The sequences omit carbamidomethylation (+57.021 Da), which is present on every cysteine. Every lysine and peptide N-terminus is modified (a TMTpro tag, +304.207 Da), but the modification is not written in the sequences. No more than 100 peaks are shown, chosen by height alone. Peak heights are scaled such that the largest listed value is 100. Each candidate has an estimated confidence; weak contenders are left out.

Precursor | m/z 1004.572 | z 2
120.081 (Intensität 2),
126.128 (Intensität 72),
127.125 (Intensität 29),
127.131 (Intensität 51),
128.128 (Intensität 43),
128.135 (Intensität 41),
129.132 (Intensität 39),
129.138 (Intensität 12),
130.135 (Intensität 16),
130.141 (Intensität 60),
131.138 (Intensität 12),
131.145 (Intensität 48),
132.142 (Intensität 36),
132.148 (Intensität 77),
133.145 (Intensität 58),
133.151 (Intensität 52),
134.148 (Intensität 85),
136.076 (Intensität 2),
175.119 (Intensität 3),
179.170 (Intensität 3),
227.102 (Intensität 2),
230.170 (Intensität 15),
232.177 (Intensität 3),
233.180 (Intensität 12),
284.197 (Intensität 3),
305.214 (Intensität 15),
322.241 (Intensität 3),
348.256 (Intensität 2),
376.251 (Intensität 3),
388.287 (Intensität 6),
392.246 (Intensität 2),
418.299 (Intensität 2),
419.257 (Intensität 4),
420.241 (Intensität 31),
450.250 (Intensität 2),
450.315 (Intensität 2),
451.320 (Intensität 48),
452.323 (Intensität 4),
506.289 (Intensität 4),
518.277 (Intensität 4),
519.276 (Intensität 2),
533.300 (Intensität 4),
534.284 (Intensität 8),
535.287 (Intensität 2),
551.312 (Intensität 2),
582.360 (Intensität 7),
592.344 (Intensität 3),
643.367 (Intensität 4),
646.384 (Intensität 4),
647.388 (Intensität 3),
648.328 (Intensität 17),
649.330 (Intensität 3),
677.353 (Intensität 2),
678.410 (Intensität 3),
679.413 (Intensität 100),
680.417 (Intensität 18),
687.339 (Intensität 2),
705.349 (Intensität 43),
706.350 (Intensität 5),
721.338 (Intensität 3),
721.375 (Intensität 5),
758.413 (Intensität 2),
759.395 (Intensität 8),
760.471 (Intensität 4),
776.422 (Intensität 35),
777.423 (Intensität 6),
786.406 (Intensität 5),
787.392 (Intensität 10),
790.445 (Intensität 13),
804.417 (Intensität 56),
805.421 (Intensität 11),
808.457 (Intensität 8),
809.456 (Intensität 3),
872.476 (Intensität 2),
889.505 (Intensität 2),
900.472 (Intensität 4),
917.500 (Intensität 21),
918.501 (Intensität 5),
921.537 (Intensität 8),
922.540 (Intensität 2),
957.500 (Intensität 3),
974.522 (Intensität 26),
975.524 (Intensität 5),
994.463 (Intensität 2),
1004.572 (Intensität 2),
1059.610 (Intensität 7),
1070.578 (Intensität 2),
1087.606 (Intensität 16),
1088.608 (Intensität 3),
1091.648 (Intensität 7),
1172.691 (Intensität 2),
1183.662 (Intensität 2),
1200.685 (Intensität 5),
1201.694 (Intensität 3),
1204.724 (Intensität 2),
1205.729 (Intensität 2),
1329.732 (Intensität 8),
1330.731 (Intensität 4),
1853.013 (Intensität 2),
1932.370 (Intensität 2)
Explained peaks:
- y1, 451.320
- y2, 582.360
- y3, 679.413
- y4, 808.457
- y5, 921.537
- y7, 1091.648
- y8, 1204.724
- b1, 420.241
- b2, 534.284
- b3, 648.328
- b4, 705.349
- b5, 804.417
- b6, 917.500
- b7, 974.522
- b8, 1087.606
- b9, 1200.685
- b10, 1329.732
- y4-18, 790.445
- b4-18, 687.339
- b5-18, 786.406
- b5-17, 787.392
- b6-17, 900.472
- b7-17, 957.500
- b8-17, 1070.578
- b9-17, 1183.662
- a1, 392.246
- a2, 506.289
- a4, 677.353
- a5, 776.422
- a6, 889.505
- a8, 1059.610
- a9, 1172.691
- parent^2, 1004.572
- int EP, 227.102
- int IGL, 284.197
- whole tag, 305.214
- reporter, 126.128
- reporter, 127.125
- reporter, 127.131
- reporter, 128.128
- reporter, 128.135
- reporter, 129.132
- reporter, 129.138
- reporter, 130.135
- reporter, 130.141
- reporter, 131.138
- reporter, 131.145
- reporter, 132.142
- reporter, 132.148
- reporter, 133.145
- reporter, 133.151
- reporter, 134.148
- y1 M+1, 452.323
- b2 M+1, 535.287
- b3 M+1, 649.330
- y3 M+1, 680.417
- b4 M+1, 706.350
- a5 M+1, 777.423
- b5 M+1, 805.421
- y4 M+1, 809.456
- b6 M+1, 918.501
- y5 M+1, 922.540
- b7 M+1, 975.524
- b8 M+1, 1088.608
- b9 M+1, 1201.694
- y8 M+1, 1205.729
- b10 M+1, 1330.731
Peptide call: DNNGVIGLLEPMK
Certainty: firm, 99%
PTMs: only the fixed ones
Chemical formula: C76[13C]14H152N18[15N]4O26S
Theoretical neutral mass: 2007.1320 Da
Explained intensity: 91%
Species: Rattus norvegicus
Neutral mass: 2007.129 Da
Order not shown by the fragments: none

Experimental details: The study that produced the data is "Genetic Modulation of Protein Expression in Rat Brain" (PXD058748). Organism: Rattus norvegicus. Protein cleavage by trypsin. Mass spectrometer Orbitrap Fusion, fragmentation HCD.